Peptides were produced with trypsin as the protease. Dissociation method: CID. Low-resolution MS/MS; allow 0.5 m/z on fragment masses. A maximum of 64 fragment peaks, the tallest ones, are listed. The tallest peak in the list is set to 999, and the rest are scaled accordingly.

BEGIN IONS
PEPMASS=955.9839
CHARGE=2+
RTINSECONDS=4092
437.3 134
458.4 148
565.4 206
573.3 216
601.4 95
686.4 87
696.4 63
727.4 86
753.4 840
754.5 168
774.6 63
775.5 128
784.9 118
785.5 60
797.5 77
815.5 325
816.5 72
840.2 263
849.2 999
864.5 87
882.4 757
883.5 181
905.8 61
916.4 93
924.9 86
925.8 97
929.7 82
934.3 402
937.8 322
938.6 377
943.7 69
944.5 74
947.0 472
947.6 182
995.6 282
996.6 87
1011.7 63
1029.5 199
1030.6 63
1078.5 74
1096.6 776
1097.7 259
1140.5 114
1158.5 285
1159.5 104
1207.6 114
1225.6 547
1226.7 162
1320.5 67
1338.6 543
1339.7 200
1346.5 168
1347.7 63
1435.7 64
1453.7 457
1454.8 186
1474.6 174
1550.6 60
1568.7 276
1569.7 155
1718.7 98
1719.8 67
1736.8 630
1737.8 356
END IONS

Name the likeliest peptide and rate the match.
TLKDDLETIEGMKFDR (confident)

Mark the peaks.
y14^2	849.2
y6	753.4
y9	1096.6
y7	882.4
b15	1736.8
y10	1225.6
y11	1338.6
p-H2O^2	947.0
y12	1453.7
b15+i	1737.8
b7	815.5
b10	1158.5
y8	995.6
y13	1568.7
y9+i	1097.7
b5	573.3
y4	565.4
y11+i	1339.7
b9	1029.5
y12+i	1454.8
y7+i	883.5
b13	1474.6
y6+i	754.5
y10+i	1226.7
y13+i	1569.7
b4	458.4
y3	437.3
y13^2	784.9
y10-H2O	1207.6
b10+i	1159.5
b8	916.4
b6	686.4
y7-H2O	864.5
y8+i	996.6
y12^2	727.4
b7-H2O	797.5
y9-H2O	1078.5
b7+i	816.5
y11-H2O	1320.5
y12-H2O	1435.7
b9+i	1030.6
b9-H2O	1011.7
y5	696.4
y15^2	905.8
y13-H2O	1550.6

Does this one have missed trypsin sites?
2, namely after K3 and K13.

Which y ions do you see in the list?
y3, y4, y5, y6, y7, y8, y9, y10, y11, y12, y13, y14 and y15.

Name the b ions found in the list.
b4, b5, b6, b7, b8, b9, b10, b13 and b15.

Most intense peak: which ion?
Peak m/z 849.2 -> y14^2: the last 14 residues (KDDLETIEGMKFDR), charge 2+.